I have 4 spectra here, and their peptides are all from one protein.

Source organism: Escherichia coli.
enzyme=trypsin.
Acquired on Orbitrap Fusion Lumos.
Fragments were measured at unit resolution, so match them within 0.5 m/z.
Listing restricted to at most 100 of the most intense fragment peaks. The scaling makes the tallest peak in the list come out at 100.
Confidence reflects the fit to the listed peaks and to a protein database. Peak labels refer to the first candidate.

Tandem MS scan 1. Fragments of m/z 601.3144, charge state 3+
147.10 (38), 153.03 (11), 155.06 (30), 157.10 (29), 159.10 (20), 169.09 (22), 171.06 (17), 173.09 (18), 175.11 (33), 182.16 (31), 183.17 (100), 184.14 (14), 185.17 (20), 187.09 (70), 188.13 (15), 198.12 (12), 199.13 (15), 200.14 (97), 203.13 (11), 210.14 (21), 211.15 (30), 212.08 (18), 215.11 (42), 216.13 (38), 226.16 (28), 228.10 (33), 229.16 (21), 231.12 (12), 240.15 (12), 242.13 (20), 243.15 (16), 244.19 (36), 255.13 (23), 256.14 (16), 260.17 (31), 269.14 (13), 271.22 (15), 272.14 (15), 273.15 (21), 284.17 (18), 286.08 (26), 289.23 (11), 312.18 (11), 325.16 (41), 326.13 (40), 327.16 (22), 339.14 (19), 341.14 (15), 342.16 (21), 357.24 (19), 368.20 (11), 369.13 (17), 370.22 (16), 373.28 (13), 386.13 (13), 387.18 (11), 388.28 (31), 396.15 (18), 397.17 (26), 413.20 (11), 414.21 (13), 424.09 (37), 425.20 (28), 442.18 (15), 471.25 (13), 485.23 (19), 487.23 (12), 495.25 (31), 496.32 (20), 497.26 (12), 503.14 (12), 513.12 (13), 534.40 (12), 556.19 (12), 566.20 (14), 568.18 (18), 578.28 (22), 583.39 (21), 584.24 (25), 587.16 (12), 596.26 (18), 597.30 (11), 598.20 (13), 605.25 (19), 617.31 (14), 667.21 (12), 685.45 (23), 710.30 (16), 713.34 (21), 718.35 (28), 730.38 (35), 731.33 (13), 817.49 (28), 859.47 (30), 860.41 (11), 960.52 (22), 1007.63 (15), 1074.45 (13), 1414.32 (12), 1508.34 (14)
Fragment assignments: y1 at 147.10, y2 at 260.17, y3 at 388.28, y6 at 730.38, y7 at 859.47, y8 at 960.52, b2 at 228.10, b4 at 442.18, y2-18 at 242.13, b2-18 at 210.14, b3-18 at 325.16, b5-18 at 495.25, b6-18 at 596.26, b7-18 at 710.30, a2 at 200.14, a4 at 414.21, a5 or y4-18 at 485.23, y6 isotope at 731.33, y7 isotope at 860.41
Interpretation: QVDVATNNTENLDKLK
Estimated confidence: 0.99

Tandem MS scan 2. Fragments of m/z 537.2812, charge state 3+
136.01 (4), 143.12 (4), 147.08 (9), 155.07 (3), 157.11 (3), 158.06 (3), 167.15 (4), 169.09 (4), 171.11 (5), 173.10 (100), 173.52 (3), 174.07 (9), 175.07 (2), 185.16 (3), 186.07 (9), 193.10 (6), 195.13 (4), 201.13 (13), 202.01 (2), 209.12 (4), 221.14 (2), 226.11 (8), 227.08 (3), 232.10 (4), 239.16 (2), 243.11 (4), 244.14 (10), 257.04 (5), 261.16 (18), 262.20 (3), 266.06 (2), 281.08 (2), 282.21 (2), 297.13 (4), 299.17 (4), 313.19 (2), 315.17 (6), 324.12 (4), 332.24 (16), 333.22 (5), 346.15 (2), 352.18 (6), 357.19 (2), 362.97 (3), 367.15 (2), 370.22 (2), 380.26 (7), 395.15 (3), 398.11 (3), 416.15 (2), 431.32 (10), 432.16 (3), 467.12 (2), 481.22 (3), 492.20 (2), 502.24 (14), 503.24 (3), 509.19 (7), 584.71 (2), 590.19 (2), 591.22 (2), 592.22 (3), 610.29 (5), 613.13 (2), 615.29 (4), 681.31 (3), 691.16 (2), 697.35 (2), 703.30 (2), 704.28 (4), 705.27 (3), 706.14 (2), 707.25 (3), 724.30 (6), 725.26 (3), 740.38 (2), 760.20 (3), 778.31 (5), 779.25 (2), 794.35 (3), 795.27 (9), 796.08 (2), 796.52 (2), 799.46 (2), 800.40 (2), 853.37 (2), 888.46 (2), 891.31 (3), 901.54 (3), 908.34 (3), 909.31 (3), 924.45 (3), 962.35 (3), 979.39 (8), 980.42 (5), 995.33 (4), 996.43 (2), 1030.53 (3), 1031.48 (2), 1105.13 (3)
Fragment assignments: y1 at 147.08, y2 at 261.16, y3 at 332.24, y4 at 431.32, y5 at 502.24, y6 at 615.29, y9 at 901.54, y10 at 1030.53, b2 at 201.13, b9 at 924.45, y2-17 at 244.14, b3-18 at 297.13, a2 at 173.10, y4 isotope at 432.16, y5 isotope at 503.24, y10 isotope at 1031.48
Interpretation: TVNAGHETNALAVANK
Estimated confidence: 0.99

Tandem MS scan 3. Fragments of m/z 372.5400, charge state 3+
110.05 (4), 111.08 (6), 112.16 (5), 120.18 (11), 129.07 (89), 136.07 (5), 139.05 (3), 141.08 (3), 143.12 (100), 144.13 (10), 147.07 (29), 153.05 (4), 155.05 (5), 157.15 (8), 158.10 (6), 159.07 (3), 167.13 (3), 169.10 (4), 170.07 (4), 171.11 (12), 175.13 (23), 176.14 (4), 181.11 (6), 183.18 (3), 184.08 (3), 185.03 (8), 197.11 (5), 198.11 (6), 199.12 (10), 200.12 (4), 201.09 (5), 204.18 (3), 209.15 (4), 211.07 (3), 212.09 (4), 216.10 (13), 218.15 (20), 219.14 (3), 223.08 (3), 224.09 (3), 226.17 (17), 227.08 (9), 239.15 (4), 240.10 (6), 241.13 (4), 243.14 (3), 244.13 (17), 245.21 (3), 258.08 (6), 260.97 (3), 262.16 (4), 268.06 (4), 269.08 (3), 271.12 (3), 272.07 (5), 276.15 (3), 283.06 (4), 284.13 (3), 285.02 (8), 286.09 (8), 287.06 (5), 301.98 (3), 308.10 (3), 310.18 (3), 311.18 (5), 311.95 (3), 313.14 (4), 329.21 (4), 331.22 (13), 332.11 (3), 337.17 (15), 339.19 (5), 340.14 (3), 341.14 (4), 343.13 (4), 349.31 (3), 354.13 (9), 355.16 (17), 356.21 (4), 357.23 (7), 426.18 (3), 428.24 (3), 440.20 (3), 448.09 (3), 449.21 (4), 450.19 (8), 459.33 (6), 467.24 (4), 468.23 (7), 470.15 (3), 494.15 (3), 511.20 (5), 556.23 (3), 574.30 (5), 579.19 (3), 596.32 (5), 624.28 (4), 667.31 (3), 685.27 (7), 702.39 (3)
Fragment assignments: y1 at 147.07, y2 at 218.15, y3 at 331.22, y4 at 459.33, y5 at 574.30, y6 at 702.39, b2 at 171.11, b3 at 285.02, y1-18 at 129.07, a2 at 143.12
Interpretation: GLNEQDKLAK
Estimated confidence: 0.99

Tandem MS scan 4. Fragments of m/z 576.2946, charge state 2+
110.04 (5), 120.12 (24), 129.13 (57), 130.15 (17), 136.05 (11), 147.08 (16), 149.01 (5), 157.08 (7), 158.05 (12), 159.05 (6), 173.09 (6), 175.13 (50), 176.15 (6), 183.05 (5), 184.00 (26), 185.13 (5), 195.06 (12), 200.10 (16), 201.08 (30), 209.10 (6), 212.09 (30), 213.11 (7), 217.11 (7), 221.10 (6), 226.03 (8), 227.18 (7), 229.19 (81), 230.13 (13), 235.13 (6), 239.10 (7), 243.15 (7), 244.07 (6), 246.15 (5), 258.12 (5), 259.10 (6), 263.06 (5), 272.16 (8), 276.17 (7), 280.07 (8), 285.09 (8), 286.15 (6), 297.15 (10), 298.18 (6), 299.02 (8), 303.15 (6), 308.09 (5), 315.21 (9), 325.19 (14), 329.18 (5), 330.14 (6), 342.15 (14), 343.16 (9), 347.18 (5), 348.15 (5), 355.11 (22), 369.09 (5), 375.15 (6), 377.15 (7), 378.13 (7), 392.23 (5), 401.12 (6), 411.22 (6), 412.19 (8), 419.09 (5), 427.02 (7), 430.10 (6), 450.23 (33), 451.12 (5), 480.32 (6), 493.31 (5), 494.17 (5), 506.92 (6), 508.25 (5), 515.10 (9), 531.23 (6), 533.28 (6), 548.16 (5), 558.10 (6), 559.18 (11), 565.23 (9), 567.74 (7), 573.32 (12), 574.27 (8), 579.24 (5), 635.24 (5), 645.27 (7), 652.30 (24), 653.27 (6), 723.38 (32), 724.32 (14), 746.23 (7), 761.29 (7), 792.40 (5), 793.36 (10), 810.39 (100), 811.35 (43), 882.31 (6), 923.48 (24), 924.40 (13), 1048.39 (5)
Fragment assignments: y1 at 175.13, y2 at 303.15, y3 at 450.23, y4 at 565.23, y5 at 652.30, y6 at 723.38, y7 at 810.39, y8 at 923.48, b2 at 229.19, b3 at 342.15, y1-18 at 157.08, y1-17 at 158.05, y7-18 at 792.40, y7-17 at 793.36, b2-17 at 212.09, b3-17 at 325.19, b4-18 at 411.22, b4-17 at 412.19, a2 at 201.08, a4 at 401.12, immonium F at 120.12, y3 isotope at 451.12, y5 isotope at 653.27, y6 isotope at 724.32, y7 isotope at 811.35, y8 isotope at 924.40
Interpretation: NNISASDFKR
Estimated confidence: 0.99

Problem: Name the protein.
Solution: Phosphonates-binding periplasmic protein (phnD, P16682).

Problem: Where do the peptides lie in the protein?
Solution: NNISASDFKR (168-177), TVNAGHETNALAVANK (178-193), QVDVATNNTENLDKLK (194-209), GLNEQDKLAK (300-309).

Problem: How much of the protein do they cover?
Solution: Coverage 15% (52/338 residues).